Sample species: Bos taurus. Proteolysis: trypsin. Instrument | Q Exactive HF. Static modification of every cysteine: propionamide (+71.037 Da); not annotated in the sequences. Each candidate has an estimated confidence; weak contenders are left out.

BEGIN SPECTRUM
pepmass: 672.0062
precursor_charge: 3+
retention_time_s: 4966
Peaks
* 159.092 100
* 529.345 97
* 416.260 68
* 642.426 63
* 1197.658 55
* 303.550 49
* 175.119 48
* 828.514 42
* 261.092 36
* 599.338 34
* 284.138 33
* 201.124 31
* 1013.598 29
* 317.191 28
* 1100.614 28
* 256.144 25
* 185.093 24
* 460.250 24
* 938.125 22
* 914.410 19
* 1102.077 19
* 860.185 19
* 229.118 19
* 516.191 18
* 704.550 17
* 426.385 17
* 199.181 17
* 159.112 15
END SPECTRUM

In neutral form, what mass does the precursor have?
Multiplying (m/z − 1.00728) by 3 gives a neutral mass of 2012.997 Da.

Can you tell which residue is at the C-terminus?
R (arginine).

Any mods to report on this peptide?
The answer is no.

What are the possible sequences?
1. MESWPWPSGGAWLLVAAR - almost certain

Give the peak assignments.
159.092 (immonium W), 175.119 (y(1)), 185.093 (internal-PS), 256.144 (internal-WP-CO), 261.092 (b(2)), 284.138 (internal-WP), 317.191 (y(3)), 416.260 (y(4)), 516.191 (b(4)-H2O), 529.345 (y(5)), 599.338 (y(12)++), 642.426 (y(6)), 828.514 (y(7)), 1013.598 (y(10)), 1100.614 (y(11)), 1197.658 (y(12))

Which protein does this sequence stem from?
11-beta-hydroxysteroid dehydrogenase type 2 (HSD11B2, F1N3U0), residues 1 to 18.